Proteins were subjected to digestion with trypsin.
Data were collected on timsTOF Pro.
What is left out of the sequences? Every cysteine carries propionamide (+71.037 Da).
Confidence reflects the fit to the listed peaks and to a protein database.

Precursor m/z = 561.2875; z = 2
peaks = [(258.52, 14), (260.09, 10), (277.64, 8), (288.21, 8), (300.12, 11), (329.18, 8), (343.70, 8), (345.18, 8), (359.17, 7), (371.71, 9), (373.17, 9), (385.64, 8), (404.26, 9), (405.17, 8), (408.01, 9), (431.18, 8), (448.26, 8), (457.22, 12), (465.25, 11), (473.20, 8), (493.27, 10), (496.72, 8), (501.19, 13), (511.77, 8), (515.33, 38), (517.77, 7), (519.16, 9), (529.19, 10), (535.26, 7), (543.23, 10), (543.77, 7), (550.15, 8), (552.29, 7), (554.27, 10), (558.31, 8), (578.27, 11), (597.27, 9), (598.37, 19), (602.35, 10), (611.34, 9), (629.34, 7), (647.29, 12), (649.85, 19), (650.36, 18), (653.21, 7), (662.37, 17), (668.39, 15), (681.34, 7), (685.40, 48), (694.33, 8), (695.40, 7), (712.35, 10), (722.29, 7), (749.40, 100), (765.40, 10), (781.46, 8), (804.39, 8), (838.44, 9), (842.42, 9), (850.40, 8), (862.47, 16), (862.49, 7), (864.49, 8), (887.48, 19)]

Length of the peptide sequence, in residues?
It has 10 residues.

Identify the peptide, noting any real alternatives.
SGDLSM(+15.99)NLLR
Confidence: 0.99

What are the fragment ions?
y2 288.21, y4 515.33, y5 662.37, y6 749.40, y7 862.47, y9++ 517.77, b3 260.09, b4 373.17, y5-CH4SO 598.37, y6-CH4SO 685.40, a4 345.18

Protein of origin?
SLIT-ROBO Rho GTPase-activating protein 3 (SRGAP3, O43295), residues 195 to 204.

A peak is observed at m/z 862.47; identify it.
What appears at m/z 862.47 is y7, namely the last 7 residues (LSMNLLR), charge 1+.

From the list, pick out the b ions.
b3 and b4.